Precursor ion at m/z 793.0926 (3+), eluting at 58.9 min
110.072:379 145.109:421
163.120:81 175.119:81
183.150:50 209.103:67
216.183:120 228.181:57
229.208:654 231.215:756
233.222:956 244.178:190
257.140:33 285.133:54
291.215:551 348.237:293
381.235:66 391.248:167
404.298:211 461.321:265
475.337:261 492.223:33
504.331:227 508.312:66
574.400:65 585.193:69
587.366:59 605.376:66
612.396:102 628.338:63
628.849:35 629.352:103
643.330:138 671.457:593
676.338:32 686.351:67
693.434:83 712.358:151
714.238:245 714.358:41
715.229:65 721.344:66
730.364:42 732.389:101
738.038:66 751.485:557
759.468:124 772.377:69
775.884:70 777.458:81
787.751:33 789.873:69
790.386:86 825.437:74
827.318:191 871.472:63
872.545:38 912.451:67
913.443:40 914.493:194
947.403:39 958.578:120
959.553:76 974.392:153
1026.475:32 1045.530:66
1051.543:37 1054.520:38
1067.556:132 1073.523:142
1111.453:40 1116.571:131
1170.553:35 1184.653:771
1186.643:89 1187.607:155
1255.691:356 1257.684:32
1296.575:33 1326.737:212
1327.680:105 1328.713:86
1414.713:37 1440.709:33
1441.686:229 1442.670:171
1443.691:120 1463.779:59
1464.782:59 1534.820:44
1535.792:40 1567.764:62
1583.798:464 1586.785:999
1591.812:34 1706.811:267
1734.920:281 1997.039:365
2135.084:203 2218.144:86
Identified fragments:
- 291.215: y1 +K(itraq4)
- 348.237: y2 +G
- 461.321: y3 +L
- 574.400: y4 +L
- 671.457: y5 +P
- 1184.653: y9
- 1255.691: y10 +A
- 628.338: y10++
- 1326.737: y11 +A
- 1463.779: y12 +H
- 732.389: y12++
- 1534.820: y13 +A
- 1734.920: y15 +SL
- 1997.039: y17 +FD
- 1067.556: y18++ +H
- 244.178: b1 +(itraq4)-V
- 381.235: b2 +H
- 643.330: b4 +FD
- 730.364: b5 +S
- 914.493: b7 +LA
- 1051.543: b8 +H
- 1441.686: b12
- 721.344: b12++
- 789.873: b13++ +H
- 1706.811: b14 +Q
- 712.358: b5-H2O
- 825.437: b6-H2O
- 216.183: a1
- 110.072: imm. H
- 145.109: whole tag
- 1464.782: y12 isotope
Leading candidate: (itraq4)-VHFDSLAHAAPEHQPLLGK(itraq4) with a sodium ion in place of a proton (+21.982 Da) (unlocalised)
Assignment confidence: good
Protein match: Protein HitA (hitA, O07817); Position in protein: 45-63; Observed mass: 2376.256 Da

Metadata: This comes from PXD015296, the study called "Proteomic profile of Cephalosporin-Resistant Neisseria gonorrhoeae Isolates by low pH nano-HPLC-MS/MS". The sample was prepared from Neisseria gonorrhoeae. Recorded for this sample: material: cells; medium: GC agar; time: 20 h growth; extract: whole-cell lysate, tryptic peptides; itraq channels: reference strain ATCC 49226 (114) and three cephalosporin-resistant clinical isolates (115, 116, 117). Digestion was done with trypsin. Analysis was carried out on Q Exactive.